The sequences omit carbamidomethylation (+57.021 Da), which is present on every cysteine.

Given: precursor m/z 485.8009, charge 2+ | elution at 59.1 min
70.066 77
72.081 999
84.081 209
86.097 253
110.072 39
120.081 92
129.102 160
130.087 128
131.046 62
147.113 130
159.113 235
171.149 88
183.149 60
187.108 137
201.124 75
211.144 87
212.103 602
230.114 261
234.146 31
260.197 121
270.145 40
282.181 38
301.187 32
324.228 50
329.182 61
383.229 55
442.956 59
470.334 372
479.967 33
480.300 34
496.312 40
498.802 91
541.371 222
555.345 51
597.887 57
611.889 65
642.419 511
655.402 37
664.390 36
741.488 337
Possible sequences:
#1 (carb)-SVVTAPIIK	99%
Formula: C44H79N11O13 | Theoretical neutral mass: 969.5859 Da | Precursor error: +1.4 ppm | Intensity explained: 81% | Bond coverage: 7 of 8 | Source protein: Nuclear factor related to kappa-B-binding protein (NFRKB, Q6P4R8) | Taxon: Homo sapiens
Ions assigned:
| m/z | ion |
|---|---|
| 70.066 | immonium P |
| 72.081 | immonium V |
| 84.081 | immonium K-NH3 |
| 86.097 | immonium L/I |
| 129.102 | y1-H2O |
| 130.087 | y1-NH3 |
| 131.046 | b1 |
| 147.113 | y1 |
| 183.149 | internal-PI-CO |
| 201.124 | internal-VT |
| 211.144 | internal-PI |
| 212.103 | b2-H2O |
| 230.114 | b2 |
| 260.197 | y2 |
| 270.145 | internal-TAP |
| 282.181 | internal-API |
| 301.187 | a3 |
| 324.228 | internal-PII |
| 329.182 | b3 |
| 383.229 | internal-TAPI |
| 470.334 | y4 |
| 541.371 | y5 |
| 642.419 | y6 |
| 741.488 | y7 |

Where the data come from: Species sampled: Homo sapiens. Sample details: strain: U2OS; treatment: hydroxyurea; time: 2 h; extract: His10-SUMO-2 conjugate purification (denaturing). The enzyme used for digestion was trypsin. Frag. method: HCD.